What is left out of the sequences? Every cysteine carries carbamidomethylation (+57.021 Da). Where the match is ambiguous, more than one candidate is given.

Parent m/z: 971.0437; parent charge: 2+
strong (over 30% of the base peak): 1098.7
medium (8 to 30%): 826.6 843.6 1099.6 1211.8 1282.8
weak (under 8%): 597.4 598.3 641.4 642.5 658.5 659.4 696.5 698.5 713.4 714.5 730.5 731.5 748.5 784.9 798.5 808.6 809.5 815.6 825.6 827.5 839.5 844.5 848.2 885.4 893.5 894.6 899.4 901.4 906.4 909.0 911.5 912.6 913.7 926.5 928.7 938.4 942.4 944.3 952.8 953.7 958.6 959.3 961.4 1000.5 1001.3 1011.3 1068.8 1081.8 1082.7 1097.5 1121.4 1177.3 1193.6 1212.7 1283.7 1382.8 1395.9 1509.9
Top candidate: FVGQNLAIPNQSIIDAIK
Probability correct: 90%
Elemental formula: C88H145N23O26; Error: -0.1 ppm; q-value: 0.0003
Labelled peaks: b6-H2O at 641.4, b6-NH3 at 642.5, b6 at 659.4, b7-NH3 at 713.4, b7-NH3 iso1 at 714.5, b7 at 730.5, b7 iso1 at 731.5, a8 at 815.6, b8-H2O at 825.6, b8-NH3 at 826.6, b8-NH3 iso1 at 827.5, b8 at 843.6, b8 iso1 at 844.5, y10 at 1098.7, y10 iso1 at 1099.6, y11 at 1211.8, y11 iso1 at 1212.7, y12 at 1282.8, y12 iso1 at 1283.7, b13 at 1382.8, y13 at 1395.9, y14 at 1509.9

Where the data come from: The sample material stems from Magallana gigas. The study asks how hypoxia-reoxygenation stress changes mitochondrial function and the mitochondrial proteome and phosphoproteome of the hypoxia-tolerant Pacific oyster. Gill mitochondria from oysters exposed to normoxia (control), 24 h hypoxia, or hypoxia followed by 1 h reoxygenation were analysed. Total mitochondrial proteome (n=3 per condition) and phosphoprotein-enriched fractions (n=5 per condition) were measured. Sample details: material: gill mitochondria; extract: phosphoprotein-enriched mitochondrial proteins. Cleavage enzyme: trypsin. Fragmentation used: CID. Fragment masses are of low resolution, good to about 0.5 m/z.